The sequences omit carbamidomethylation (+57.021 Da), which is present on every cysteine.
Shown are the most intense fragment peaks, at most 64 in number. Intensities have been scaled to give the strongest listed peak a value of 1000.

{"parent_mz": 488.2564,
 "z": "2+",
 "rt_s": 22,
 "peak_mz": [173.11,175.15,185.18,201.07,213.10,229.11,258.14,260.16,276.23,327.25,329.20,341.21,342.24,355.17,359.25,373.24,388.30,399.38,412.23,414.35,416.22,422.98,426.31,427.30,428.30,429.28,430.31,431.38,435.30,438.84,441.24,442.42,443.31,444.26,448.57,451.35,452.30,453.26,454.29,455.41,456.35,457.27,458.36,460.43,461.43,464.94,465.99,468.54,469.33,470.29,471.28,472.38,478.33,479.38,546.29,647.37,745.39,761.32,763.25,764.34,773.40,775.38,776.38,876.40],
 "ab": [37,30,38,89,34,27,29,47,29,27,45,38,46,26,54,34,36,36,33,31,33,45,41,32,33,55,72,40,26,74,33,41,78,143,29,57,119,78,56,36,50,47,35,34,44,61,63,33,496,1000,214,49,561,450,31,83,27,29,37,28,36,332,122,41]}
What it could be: {"VTGATDLGNK": "99%"}
Modified residues: none | Precursor error: -5.1 ppm | Intensity explained: 16% | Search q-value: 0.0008 | Measured neutral mass: 974.498 Da | Order taken from the database: D6-K10
Fragment ions: a2 173.11, b2 201.07, b3 258.14, b4 329.20, b5-H2O 412.23, b5 430.31, y5 546.29, y6 647.37, y8 775.38, y8 M+1 776.38, y9 876.40

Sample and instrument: Digestion: trypsin. MS/MS acquired on LTQ Orbitrap Velos. Fragments were measured at unit resolution, so match them within 0.5 m/z.